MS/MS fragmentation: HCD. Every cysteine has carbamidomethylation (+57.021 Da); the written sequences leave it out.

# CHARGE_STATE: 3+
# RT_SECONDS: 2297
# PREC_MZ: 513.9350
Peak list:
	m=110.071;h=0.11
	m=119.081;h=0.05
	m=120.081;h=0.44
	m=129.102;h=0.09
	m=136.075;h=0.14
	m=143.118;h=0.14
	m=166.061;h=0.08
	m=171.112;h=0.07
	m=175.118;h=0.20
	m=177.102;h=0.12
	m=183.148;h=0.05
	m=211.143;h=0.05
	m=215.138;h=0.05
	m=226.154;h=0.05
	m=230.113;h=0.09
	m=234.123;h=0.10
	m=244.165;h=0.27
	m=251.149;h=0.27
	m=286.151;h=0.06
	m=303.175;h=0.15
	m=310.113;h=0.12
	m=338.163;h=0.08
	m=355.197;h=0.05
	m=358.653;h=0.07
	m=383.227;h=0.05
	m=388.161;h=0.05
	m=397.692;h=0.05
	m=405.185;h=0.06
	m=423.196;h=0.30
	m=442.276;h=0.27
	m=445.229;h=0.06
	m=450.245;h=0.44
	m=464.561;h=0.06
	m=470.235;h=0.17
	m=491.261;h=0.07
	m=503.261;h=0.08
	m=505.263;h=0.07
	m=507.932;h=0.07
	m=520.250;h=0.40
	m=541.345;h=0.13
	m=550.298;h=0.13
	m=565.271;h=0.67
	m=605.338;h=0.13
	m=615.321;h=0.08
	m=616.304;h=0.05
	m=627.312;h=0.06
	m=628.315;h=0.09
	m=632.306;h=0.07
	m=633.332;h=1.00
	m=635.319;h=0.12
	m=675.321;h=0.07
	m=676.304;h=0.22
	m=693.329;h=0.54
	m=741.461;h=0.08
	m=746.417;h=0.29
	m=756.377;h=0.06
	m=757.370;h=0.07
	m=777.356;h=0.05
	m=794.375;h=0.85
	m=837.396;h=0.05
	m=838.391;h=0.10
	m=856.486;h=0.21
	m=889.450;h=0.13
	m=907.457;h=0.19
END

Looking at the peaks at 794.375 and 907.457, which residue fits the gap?
Difference 113.082, in line with leucine or isoleucine (L/I) (residue mass 113.084).

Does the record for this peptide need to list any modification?
None.

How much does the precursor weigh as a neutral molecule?
1538.783 Da = 3 × (m/z − 1.00728).

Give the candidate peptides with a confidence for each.
LHGDPLLTQDFQR
Probability: 0.99
Alternative assignments: none found

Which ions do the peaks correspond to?
immonium H (110.071), immonium F (120.081), y1 (175.118), internal PL-CO (183.148), internal PL (211.143), internal LT (215.138), internal TQ (230.113), b2 (251.149), y2-NH3 (286.151), y2 (303.175), internal HGD (310.113), y5-H2O++ (338.163), y6++ (397.692), b4-H2O (405.185), b4 (423.196), y7-H2O++ (445.229), y3 (450.245), precursor-H2O+++ (507.932), b5 (520.250), y9-H2O++ (550.298), y4 (565.271), a6 (605.338), b6-H2O (615.321), b6 (633.332), y5-H2O (675.321), y5-NH3 (676.304), y5 (693.329), b7 (746.417), y6-NH3 (777.356), y6 (794.375), y7-H2O (889.450), y7 (907.457)

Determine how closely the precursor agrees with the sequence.
The calculated m/z is 513.9353, so the error is -0.6 ppm.